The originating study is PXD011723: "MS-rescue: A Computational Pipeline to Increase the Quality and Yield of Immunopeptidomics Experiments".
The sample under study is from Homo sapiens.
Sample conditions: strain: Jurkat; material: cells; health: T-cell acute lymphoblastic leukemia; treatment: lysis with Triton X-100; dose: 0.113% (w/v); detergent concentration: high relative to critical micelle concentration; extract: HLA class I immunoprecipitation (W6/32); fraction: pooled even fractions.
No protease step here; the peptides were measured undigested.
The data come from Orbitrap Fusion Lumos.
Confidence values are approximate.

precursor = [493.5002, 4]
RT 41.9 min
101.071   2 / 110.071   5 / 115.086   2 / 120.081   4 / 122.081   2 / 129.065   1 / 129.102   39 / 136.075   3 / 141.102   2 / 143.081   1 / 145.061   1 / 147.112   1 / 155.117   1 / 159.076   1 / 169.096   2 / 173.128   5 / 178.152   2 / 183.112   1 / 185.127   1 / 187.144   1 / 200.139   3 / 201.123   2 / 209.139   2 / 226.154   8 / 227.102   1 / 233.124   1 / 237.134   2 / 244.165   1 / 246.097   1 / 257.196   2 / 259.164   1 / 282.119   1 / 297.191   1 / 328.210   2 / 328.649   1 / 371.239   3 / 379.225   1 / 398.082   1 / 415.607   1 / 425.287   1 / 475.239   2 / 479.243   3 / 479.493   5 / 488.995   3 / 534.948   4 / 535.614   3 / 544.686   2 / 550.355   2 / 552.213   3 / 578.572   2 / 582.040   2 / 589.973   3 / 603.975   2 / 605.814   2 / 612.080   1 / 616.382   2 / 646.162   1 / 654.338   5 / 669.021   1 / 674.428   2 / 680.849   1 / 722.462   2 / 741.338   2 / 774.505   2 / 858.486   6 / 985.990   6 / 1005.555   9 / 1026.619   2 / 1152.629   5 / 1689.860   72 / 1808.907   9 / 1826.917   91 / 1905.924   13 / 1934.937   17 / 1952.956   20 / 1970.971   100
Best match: GSHSMRYFFTSVSRPGR-(-0.98) (very high)
Mods: amidation on the C-terminus
Elemental formula: C86H131N29O23S
Calculated monoisotopic mass: 1969.9693 Da
Bonds covered: 10 of 16
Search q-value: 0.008
Protein match: HLA class I histocompatibility antigen, A alpha chain (HLA-A, P04439)
Residues: 25-41
Protein's organism: Homo sapiens
Order taken from the database: M5-R6, S11-R14, P15-R17
Peak assignments:
1970.971	parent
1826.917	y(15)
1689.860	y(14)
1808.907	y(15)-H2O
1005.555	y(9)
985.990	parent^2
858.486	y(8)
1152.629	y(10)
479.493	y(16)^4 iso1
110.071	immonium H
120.081	immonium F
534.948	y(13)^3
479.243	y(16)^4
136.075	immonium Y
488.995	parent-H2O^4
328.210	y(3)
328.649	b(6)^2
282.119	b(3)
379.225	y(7)^2
145.061	b(2)